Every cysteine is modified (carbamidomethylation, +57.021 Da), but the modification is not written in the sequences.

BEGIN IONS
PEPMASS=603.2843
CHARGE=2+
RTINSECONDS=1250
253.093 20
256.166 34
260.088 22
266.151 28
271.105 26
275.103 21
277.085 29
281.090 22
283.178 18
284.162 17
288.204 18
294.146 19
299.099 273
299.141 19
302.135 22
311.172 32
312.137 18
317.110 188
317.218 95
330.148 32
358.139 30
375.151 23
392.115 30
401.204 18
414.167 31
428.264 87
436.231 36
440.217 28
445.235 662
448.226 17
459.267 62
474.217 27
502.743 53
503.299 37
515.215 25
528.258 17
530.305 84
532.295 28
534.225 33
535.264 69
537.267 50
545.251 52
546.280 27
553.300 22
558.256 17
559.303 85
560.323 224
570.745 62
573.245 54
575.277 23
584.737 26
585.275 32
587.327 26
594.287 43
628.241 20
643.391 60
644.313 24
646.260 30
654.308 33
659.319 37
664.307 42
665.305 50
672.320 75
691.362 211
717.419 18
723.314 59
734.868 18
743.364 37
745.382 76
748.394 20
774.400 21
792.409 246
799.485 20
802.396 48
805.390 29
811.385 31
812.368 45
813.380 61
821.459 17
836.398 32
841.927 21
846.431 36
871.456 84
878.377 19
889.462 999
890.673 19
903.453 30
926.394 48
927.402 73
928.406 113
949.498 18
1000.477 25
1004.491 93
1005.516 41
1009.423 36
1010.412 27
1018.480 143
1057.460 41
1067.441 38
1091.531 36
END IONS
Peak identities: y3 (317.218); y4 (503.299); y5 (560.323); y6 (691.362); y7 (792.409); y8 (889.462); y8(2+) (445.235); y9 (1004.491); y9(2+) (502.743); y10 (1091.531); b4 (317.110); b5 (414.167); b6 (515.215); b7 (646.260); y7-H2O (774.400); y8-H2O (871.456); y8-H2O(2+) (436.231); y10-H2O(2+) (537.267); b4-H2O (299.099); b7-H2O (628.241); parent-H2O(2+) (594.287); internal GSD (260.088); internal PTM-H2O (312.137); internal PTM (330.148); internal MGW (375.151); internal MGWV (474.217); internal PTMGWV (672.320)
Sequence: GGSDPTMGWVAK
Confidence: 99%
Precursor error: -0.5 ppm
Explained intensity: 57%
Cleavages seen: 8 of 11
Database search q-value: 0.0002
Source protein: Uncharacterized protein (MXAN_2098, Q1DAJ7)
Neutral mass: 1204.554 Da
Termini: one end was not made by the enzyme
Stretches of unproven order: V10-K12

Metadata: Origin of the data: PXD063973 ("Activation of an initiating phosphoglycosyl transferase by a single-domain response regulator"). Sampled organism(s): Myxococcus xanthus DK 1622. Sample conditions: strain: DK1622 background; material: cells. The digestion used trypsin. Mass spectrometer: Orbitrap Exploris 480. Fragmentation method: HCD.